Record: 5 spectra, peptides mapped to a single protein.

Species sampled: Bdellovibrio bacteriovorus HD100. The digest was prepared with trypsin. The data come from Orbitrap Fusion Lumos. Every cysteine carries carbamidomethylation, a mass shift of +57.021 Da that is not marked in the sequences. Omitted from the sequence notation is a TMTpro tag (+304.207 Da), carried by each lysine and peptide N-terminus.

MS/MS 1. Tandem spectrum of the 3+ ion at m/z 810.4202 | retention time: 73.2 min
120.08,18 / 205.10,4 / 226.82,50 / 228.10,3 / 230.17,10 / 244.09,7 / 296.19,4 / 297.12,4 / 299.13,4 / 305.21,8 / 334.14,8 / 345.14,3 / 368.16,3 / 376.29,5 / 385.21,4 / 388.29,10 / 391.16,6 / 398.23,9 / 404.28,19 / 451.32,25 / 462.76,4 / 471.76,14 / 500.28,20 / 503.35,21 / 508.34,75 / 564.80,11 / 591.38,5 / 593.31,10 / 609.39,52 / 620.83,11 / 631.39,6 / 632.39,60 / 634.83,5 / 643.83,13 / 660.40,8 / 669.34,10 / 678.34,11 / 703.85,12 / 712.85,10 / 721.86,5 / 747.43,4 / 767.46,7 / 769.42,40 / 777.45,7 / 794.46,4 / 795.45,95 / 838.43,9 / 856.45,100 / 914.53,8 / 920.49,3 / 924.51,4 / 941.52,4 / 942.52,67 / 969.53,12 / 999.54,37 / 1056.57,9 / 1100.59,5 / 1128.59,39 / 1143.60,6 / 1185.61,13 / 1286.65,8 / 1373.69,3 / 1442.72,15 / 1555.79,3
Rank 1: VVEYFGEGTSSISCTGK (confidence 0.99)
What each peak is:
Imm-F: 120.08
internal-FG: 205.10
internal-GEG: 244.09
y3-H2O^2: 296.19
cleaved tag: 305.21
internal-FGE: 334.14
internal-GEGT: 345.14
internal-YFG: 368.16
a1: 376.29
y4^2: 385.21
internal-FGEG: 391.16
b1: 404.28
y1: 451.32
b2: 503.35
y2: 508.34
y3-H2O: 591.38
y3: 609.39
b3: 632.39
a4: 767.46
y4: 769.42
b4-H2O: 777.45
b4: 795.45
y5-H2O: 838.43
y5: 856.45
a5: 914.53
b5-H2O: 924.51
b5: 942.52
y6: 969.53
b6: 999.54
y7: 1056.57
a7: 1100.59
b7: 1128.59
y8: 1143.60
b8: 1185.61
b9: 1286.65
b10: 1373.69
b11-H2O: 1442.72
b12-H2O: 1555.79

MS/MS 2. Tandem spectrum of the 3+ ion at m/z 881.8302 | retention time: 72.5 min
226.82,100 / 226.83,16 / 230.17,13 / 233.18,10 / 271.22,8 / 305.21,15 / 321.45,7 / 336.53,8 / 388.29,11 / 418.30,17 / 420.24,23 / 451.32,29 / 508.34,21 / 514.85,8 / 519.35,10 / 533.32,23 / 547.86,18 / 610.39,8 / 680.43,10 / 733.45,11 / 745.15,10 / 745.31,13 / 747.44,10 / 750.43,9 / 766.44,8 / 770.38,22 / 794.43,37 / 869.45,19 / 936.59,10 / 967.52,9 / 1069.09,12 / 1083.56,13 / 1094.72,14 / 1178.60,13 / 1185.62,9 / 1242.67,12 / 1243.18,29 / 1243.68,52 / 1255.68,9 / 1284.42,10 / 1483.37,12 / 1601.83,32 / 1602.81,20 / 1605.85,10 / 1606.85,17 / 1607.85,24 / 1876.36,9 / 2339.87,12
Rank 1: LDFNPATDELEGPKGK (confidence 0.99)
What each peak is:
cleaved tag: 305.21
b1: 418.30
y1: 451.32
y2: 508.34
y4^2: 519.35
b2: 533.32
y5^2: 547.86
y8^2: 733.45
a4: 766.44
b4: 794.43
y5: 1094.72
b8: 1178.60

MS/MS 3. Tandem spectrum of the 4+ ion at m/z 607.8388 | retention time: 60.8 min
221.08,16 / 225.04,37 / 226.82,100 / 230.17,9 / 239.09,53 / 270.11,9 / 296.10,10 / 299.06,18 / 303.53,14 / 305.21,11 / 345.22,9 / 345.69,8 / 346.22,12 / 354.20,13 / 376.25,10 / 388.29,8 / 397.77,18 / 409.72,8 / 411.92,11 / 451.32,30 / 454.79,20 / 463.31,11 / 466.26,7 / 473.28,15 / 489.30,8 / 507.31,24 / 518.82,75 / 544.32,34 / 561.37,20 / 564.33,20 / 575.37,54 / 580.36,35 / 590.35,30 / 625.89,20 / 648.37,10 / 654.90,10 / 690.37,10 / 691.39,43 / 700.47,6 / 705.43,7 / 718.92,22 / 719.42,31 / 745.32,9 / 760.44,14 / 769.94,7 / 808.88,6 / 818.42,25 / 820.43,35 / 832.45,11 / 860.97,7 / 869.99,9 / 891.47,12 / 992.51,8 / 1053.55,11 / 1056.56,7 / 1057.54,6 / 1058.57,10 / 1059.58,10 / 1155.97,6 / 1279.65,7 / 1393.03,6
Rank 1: GKNQLTGETAEFAQVAR (confidence 0.99)
What each peak is:
cleaved tag: 305.21
y3: 345.22
b2^2: 397.77
b3^2: 454.79
y4: 473.28
b4^2: 518.82
y5: 544.32
b5^2: 575.37
b6^2: 625.89
y6: 691.39
b8^2: 718.92
b8^2+i: 719.42
b9-H2O^2: 760.44
y7: 820.43
b11-NH3^2: 860.97
y8: 891.47
y9: 992.51

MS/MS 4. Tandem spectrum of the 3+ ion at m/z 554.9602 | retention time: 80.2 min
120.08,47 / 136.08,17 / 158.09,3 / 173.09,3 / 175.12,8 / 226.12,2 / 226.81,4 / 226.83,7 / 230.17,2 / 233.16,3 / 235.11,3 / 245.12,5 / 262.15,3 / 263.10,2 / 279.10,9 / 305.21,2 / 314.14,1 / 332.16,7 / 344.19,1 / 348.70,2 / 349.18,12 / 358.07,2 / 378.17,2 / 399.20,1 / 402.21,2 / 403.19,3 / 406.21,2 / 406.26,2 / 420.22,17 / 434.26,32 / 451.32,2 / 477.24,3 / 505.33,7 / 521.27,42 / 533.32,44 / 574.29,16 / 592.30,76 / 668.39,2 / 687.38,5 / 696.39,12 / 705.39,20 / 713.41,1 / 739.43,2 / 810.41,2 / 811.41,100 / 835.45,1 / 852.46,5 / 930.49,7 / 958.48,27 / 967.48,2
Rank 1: EVYDFLATASSR (confidence 0.99)
What each peak is:
Imm-F: 120.08
Imm-Y: 136.08
y1-NH3: 158.09
internal-AT: 173.09
y1: 175.12
internal-DF-CO: 235.11
y2-NH3: 245.12
y2: 262.15
internal-DF: 263.10
internal-YD: 279.10
cleaved tag: 305.21
y3-NH3: 332.16
y7-H2O^2: 344.19
y3: 349.18
internal-VYD: 378.17
y4-H2O: 402.21
y4-NH3: 403.19
a1: 406.26
y4: 420.22
b1: 434.26
a2: 505.33
y5: 521.27
b2: 533.32
y6-H2O: 574.29
y6: 592.30
a3: 668.39
y7-H2O: 687.38
b3: 696.39
y7: 705.39
b4: 811.41
y8: 852.46
a5: 930.49
b5: 958.48
y9: 967.48

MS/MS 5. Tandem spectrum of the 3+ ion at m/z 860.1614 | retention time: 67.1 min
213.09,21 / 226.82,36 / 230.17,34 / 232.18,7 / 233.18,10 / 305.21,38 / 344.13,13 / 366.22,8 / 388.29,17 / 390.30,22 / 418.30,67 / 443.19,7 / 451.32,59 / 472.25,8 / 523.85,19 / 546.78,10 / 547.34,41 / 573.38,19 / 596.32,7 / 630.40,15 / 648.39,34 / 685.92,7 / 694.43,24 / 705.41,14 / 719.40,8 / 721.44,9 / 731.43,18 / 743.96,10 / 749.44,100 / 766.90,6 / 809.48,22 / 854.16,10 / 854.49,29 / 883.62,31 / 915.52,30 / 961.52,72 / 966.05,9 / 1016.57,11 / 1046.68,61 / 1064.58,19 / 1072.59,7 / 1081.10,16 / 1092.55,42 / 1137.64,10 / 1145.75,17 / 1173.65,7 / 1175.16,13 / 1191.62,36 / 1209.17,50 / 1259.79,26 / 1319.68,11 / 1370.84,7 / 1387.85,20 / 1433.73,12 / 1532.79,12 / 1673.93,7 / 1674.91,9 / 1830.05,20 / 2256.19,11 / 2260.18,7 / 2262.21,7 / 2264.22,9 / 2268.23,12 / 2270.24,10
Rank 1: IETTPDMVQNVYKK (confidence 0.99)
What each peak is:
internal-PD: 213.09
cleaved tag: 305.21
internal-PDM: 344.13
a1: 390.30
b1: 418.30
internal-PDMV: 443.19
y1: 451.32
y3^2: 523.85
b2: 547.34
y4^2: 573.38
y5^2: 630.40
b3: 648.39
y6-NH3^2: 685.92
y6^2: 694.43
a4: 721.44
b4-H2O: 731.43
y7^2: 743.96
b4: 749.44
y8^2: 809.48
precursor-H2O^3: 854.16
precursor-NH3^3: 854.49
y2: 883.62
y10^2: 915.52
b6: 961.52
y11^2: 966.05
y12^2: 1016.57
y3: 1046.68
b13^2: 1064.58
y13-NH3^2: 1072.59
y13^2: 1081.10
b7: 1092.55
y4: 1145.75
b8: 1191.62
y5: 1259.79
b9: 1319.68
y6-NH3: 1370.84
y6: 1387.85
b10: 1433.73
b11: 1532.79
y10: 1830.05

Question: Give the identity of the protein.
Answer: Aconitate hydratase A (leuC, Q6MJJ3).

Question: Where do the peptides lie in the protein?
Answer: IETTPDMVQNVYKK (5-18), EVYDFLATASSR (120-131), VVEYFGEGTSSISCTGK (235-251), LDFNPATDELEGPKGK (482-497), GKNQLTGETAEFAQVAR (606-622).

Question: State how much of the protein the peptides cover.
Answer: Coverage = 76/752 residues = 10%.